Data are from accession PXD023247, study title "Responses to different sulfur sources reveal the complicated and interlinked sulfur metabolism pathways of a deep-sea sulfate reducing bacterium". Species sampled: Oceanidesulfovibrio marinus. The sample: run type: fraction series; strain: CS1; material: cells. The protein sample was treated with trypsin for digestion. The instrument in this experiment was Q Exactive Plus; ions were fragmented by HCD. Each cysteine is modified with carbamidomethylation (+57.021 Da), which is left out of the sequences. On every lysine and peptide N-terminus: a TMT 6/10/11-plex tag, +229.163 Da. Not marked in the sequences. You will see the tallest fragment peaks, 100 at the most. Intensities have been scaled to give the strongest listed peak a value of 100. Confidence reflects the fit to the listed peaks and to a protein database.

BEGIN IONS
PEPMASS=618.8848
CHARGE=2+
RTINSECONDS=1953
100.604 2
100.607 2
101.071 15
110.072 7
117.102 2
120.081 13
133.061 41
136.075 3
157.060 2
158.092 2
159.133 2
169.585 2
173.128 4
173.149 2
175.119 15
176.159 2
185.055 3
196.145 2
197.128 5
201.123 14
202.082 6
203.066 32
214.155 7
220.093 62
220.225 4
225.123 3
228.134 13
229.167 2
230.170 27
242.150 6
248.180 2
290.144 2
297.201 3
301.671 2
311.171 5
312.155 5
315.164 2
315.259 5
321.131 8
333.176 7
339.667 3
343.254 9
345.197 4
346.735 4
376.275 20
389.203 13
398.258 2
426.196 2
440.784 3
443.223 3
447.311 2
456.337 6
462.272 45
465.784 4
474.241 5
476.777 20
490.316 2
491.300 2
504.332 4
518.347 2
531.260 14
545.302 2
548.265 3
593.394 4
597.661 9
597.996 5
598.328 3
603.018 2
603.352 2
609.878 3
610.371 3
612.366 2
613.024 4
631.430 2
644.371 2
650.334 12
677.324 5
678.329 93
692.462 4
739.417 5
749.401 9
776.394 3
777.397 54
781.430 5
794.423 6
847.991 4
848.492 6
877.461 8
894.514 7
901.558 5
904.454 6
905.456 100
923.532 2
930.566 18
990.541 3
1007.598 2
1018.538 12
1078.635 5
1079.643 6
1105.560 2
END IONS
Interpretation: LLHVLQER
P(correct): 90%
Modified residues: only the fixed ones
Molecular formula: C53[13C]4H98N15[15N]O14
Intensity explained: 13%
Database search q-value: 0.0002
Measured neutral mass: 1235.755 Da
Fragment ions:
230.170  tag ion
101.071  immonium Q
175.119  y1
343.254  b1
110.072  immonium H
894.514  y7
456.337  b2
315.259  a1
781.430  y6
593.394  b3
692.462  b4
346.735  b4 2+
610.371  p-NH3 2+
609.878  p-H2O 2+
545.302  y4
644.371  y5
158.092  y1-NH3